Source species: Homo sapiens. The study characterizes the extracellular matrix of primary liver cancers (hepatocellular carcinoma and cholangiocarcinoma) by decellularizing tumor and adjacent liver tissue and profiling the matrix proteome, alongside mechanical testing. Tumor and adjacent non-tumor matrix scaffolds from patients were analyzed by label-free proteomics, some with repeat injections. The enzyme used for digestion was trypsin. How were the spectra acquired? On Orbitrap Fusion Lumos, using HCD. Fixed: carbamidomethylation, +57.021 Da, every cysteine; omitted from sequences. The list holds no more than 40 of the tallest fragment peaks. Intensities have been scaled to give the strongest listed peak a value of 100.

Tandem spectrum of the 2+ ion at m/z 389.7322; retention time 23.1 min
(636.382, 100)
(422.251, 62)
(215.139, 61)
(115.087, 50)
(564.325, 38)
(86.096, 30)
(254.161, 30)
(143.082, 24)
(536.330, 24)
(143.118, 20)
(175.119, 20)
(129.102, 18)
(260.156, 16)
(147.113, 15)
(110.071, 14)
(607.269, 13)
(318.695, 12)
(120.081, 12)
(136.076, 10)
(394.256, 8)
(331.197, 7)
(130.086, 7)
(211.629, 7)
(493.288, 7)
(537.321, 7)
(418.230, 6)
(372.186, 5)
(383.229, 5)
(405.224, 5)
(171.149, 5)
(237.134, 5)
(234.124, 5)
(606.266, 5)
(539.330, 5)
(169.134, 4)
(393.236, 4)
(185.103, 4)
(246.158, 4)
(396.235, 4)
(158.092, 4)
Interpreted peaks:
215.139  y2
383.229  y4
539.330  y5
636.382  y6
318.695  y6^2
143.082  b2
396.235  b4
493.288  b5
564.325  b6
115.087  a2
536.330  a6
254.161  int PR
422.251  int APRP
Shortlist:
* AAPRPAPV: 0.99
PTMs: none; Precursor mass error: +0.2 ppm; Share of listed intensity explained: 62%; Bonds covered: 5 of 7; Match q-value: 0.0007